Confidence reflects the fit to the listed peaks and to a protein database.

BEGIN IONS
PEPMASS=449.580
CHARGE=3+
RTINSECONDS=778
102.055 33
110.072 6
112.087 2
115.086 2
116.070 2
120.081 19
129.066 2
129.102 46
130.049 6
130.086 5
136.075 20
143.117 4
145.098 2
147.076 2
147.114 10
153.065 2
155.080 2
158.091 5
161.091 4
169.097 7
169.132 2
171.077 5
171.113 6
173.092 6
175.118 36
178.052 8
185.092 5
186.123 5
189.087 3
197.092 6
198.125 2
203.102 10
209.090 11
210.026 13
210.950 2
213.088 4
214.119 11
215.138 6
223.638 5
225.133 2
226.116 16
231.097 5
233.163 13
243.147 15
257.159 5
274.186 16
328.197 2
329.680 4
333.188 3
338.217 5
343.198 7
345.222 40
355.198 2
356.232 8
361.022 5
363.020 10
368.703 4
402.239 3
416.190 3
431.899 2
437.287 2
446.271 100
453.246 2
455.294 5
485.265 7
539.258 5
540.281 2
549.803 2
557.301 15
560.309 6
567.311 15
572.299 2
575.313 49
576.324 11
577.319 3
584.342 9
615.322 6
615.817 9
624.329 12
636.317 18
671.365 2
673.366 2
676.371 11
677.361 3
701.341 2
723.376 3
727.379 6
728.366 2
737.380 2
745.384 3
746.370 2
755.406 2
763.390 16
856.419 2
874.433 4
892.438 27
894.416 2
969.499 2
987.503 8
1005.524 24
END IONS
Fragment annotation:
- 175.118: y1
- 274.186: y2
- 345.222: y3
- 446.271: y4
- 223.638: y4^2
- 575.313: y5
- 676.371: y6
- 763.390: y7
- 892.438: y8
- 1005.524: y9
- 567.311: y10^2
- 624.329: y11^2
- 214.119: b2
- 455.294: b4
- 584.342: b5
- 671.365: b6
- 158.091: y1-NH3
- 257.159: y2-NH3
- 328.197: y3-NH3
- 557.301: y5-H2O
- 329.680: y6-H2O^2
- 745.384: y7-H2O
- 746.370: y7-NH3
- 874.433: y8-H2O
- 987.503: y9-H2O
- 615.322: y11-H2O^2
- 615.817: y11-NH3^2
- 197.092: b2-NH3
- 437.287: b4-H2O
- 755.406: b7-NH3
- 186.123: a2
- 143.117: internal AV-CO
- 145.098: internal TA-CO
- 155.080: internal TA-H2O
- 161.091: internal ST-CO
- 171.077: internal ST-H2O
- 171.113: internal AV
- 173.092: internal TA
- 189.087: internal ST
- 203.102: internal TQ[+0.9840]-CO
- 213.088: internal TQ[+0.9840]-H2O
- 231.097: internal TQ[+0.9840]
- 243.147: internal NK
- 102.055: imm E
- 112.087: imm R-NH3
Interpretation: VNKLESTQ[+0.9840]TAVR
P(correct): 0.99
Formula: C56H99N17O21 | Intensity explained: 62% | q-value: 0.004 | Protein match: Cell wall-associated protease (wprA, P54423) | Protein positions: 738-749 | Taxon: Bacillus subtilis | Neutral mass: 1345.718 Da

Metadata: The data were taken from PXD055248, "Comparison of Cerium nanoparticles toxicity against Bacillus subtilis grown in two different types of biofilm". Sample origin: Bacillus subtilis. Sample details: strain: NCIB3610. The digesting enzyme was trypsin. Acquisition instrument: Q Exactive.